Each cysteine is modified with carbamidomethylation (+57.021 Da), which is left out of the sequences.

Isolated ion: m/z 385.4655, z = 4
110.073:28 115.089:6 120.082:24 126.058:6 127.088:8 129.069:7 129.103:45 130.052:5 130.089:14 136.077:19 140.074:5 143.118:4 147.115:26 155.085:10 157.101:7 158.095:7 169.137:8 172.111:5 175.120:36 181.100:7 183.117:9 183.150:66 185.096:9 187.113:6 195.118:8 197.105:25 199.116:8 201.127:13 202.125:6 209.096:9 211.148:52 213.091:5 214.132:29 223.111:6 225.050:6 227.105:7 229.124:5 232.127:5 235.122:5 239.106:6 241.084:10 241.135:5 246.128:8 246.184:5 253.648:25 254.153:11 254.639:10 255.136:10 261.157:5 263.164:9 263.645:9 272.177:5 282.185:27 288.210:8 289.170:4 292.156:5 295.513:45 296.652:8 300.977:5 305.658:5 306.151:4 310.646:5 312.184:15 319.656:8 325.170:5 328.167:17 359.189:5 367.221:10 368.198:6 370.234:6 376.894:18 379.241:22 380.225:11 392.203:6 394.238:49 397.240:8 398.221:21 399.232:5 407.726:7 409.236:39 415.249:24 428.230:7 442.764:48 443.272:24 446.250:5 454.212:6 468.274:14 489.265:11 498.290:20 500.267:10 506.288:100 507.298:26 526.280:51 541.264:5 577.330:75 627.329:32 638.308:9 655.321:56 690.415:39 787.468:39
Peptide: GRPSQEPPLAPPHR, probability 99%
PTMs: none
Formula: C67H107N23O19
Error: +14.0 ppm
Bond coverage: 11 of 13
From protein: Lysine-specific demethylase 9 (RSBN1, Q5VWQ0)
Precursor neutral mass: 1537.833 Da
Assignments:
m/z 110.073: imm. H
m/z 157.101: int. PS-28
m/z 158.095: y1-17
m/z 175.120: y1
m/z 183.150: int. PL-28
m/z 185.096: int. PS
m/z 197.105: b2-17
m/z 209.096: int. EP-18
m/z 211.148: int. PL
m/z 214.132: b2
m/z 227.105: int. EP
m/z 235.122: int. PH
m/z 253.648: y4(2+)
m/z 254.639: b5-18(2+)
m/z 263.164: y7(3+)
m/z 263.645: b5(2+)
m/z 282.185: int. PLA
m/z 289.170: y5(2+)
m/z 295.513: y8(3+)
m/z 312.184: y2
m/z 319.656: b6-17(2+)
m/z 328.167: b6(2+)
m/z 379.241: int. PPLA
m/z 392.203: y3-17
m/z 394.238: y7(2+)
m/z 398.221: b4
m/z 409.236: y3
m/z 442.764: y8(2+)
m/z 489.265: y4-17
m/z 498.290: y9-18(2+)
m/z 506.288: y4
m/z 526.280: b5
m/z 577.330: y5
m/z 627.329: a6
m/z 638.308: b6-17
m/z 655.321: b6
m/z 690.415: y6
m/z 787.468: y7

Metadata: The analysed material came from Homo sapiens. Digestion of the proteins employed trypsin. Spectra from Q Exactive, fragmentation method HCD.